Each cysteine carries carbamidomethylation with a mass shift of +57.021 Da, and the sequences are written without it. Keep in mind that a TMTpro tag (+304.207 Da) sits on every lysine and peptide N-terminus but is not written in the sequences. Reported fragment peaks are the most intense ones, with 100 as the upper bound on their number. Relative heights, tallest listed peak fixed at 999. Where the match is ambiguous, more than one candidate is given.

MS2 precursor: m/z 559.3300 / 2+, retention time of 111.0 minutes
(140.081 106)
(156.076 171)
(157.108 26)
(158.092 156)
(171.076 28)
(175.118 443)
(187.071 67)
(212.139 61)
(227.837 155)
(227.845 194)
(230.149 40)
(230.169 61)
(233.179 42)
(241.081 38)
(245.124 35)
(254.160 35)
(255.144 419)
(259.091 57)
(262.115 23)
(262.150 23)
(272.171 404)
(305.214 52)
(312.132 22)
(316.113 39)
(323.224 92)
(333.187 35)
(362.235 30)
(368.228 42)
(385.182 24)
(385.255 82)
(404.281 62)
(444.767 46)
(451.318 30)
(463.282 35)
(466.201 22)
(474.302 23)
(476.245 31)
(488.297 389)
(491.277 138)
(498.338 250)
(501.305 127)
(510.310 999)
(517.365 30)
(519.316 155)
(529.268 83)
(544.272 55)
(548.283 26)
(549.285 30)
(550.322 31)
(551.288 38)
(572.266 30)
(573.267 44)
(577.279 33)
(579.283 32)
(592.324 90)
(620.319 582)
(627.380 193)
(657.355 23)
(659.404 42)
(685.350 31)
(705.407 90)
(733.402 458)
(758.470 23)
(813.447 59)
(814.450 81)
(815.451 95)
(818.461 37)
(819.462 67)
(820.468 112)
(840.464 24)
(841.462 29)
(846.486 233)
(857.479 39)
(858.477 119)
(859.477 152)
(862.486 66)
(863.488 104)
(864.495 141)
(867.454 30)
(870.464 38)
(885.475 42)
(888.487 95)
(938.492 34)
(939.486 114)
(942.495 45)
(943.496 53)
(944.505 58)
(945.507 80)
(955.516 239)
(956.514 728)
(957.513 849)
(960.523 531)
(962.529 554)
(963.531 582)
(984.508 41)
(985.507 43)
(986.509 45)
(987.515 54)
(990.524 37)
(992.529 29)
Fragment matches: {"b3": 620.319, "b4": 733.402, "y1": 175.118, "y2-NH3": 255.144, "y2": 272.171, "y4": 498.338, "b5": 846.486, "y5": 627.380, "y1-NH3": 158.092, "b2": 491.277, "a3": 592.324, "a4": 705.407, "y3": 385.255, "cleaved tag": 305.214, "y3-NH3": 368.228, "y2-H2O": 254.160, "a2": 463.282, "p-H2O++": 550.322, "b1": 362.235, "y1-H2O": 157.108}
What it could be:
- GEEIIPR (50%)
- GEELLPR (50%)
Mass alone cannot separate the I and L versions.

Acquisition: Species: Homo sapiens. Sample conditions: method: TMTpro 18-plex, Orbitrap HCD MS2. Digested with trypsin. Fragmentation technique: HCD.